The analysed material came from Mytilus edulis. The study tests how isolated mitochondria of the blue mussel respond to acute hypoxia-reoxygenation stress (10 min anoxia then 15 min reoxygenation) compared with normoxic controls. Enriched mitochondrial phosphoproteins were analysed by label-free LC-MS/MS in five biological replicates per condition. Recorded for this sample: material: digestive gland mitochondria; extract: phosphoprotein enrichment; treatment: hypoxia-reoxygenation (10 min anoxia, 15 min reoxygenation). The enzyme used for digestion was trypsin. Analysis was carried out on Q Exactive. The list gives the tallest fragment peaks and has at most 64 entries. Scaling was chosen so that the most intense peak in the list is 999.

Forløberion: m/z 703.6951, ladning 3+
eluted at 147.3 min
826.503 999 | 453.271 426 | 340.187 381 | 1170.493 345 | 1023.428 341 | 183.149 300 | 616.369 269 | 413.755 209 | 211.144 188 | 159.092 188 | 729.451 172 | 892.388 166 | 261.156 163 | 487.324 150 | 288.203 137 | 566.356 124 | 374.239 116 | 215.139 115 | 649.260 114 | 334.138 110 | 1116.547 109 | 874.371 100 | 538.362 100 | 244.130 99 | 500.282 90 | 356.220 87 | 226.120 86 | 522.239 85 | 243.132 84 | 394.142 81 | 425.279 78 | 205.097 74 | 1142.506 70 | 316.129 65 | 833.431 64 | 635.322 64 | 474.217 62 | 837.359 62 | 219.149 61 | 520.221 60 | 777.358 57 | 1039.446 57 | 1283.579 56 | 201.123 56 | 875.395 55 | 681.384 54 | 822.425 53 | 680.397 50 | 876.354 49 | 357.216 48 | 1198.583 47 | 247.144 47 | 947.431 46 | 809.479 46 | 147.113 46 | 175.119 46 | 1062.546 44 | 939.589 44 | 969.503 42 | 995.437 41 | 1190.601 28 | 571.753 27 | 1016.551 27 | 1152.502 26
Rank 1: FGEWEKDMFIPIELLNK
ID confidence: 99%
Modified residues: none | Chemical formula: C100H149N21O27S | Precursor error: -0.8 ppm | Share of listed intensity explained: 79% | Cleavages seen: 15 of 16 | Protein: CD109 (MEDL_2887, A0A8S3PUP2) | Taxon: Mytilus edulis
Matched peaks:
826.503 y7
453.271 internal IPIE
340.187 internal PIE
1170.493 b9
1023.428 b8
183.149 internal IP-CO
616.369 y5
413.755 y7++
211.144 internal IP
159.092 imm W
729.451 y6
892.388 b7
261.156 y2
487.324 y4
566.356 internal PIELL
374.239 y3
215.139 internal IE-CO
649.260 b5
334.138 b3
874.371 b7-H2O
244.130 y2-NH3
356.220 y6-H2O++
522.239 internal KDMF
243.132 internal IE
394.142 internal DMF
205.097 b2
1142.506 a9
316.129 b3-H2O
520.221 b4
777.358 b6
1283.579 b10
680.397 internal PIELLN
357.216 y3-NH3
809.479 y7-NH3
147.113 y1
939.589 y8
995.437 a8